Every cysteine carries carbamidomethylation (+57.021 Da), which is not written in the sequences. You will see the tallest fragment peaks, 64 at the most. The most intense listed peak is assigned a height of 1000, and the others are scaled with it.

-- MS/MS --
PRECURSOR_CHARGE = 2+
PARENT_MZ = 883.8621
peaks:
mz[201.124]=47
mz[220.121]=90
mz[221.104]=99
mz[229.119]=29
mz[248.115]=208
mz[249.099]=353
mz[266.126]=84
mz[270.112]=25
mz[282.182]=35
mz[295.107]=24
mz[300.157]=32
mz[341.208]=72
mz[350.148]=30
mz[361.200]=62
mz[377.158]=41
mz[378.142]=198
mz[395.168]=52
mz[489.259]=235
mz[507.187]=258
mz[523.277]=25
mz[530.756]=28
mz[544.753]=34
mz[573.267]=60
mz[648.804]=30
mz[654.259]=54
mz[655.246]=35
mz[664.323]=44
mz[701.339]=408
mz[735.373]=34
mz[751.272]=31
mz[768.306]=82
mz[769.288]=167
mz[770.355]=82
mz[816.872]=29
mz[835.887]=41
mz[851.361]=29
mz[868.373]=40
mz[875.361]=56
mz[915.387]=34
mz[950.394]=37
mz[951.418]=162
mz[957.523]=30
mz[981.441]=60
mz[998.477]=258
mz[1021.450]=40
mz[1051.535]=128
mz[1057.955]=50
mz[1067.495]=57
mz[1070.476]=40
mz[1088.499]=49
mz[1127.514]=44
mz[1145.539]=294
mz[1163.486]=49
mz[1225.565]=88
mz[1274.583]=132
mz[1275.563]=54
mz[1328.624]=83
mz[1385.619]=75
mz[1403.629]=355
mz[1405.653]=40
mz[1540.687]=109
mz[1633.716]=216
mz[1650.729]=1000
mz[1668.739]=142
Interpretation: QHEEFDLS[+79.9663]PDQWR [99%]
Chemical formula: C74H104N21O28P
Theoretical neutral mass: 1765.7097 Da
Precursor mass error: -0.0 ppm
Explained intensity: 50%
Bond coverage: 5 of 12
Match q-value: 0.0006
From protein: Telomerase-binding protein EST1A (SMG6, Q86US8)
Annotation: 201.124 int. DL-CO, 229.119 int. DL, 248.115 b(2)-H2O, 249.099 b(2)-NH3, 266.126 b(2), 361.200 y(2), 377.158 b(3)-H2O, 378.142 b(3)-NH3, 395.168 b(3), 489.259 y(3), 507.187 b(4)-NH3, 654.259 b(5)-NH3, 701.339 y(5), 769.288 b(6)-NH3, 770.355 y(6)-H3PO4, 998.477 y(8)-H3PO4, 1145.539 y(9)-H3PO4, 1274.583 y(10)-H3PO4, 1403.629 y(11)-H3PO4, 1540.687 y(12)-H3PO4

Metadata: Sample organism: Homo sapiens. Protein cleavage by trypsin. The peptides were measured on Q Exactive HF-X. The peak lists were processed by MaxQuant, which moves fragments of known charge to their 1+ m/z.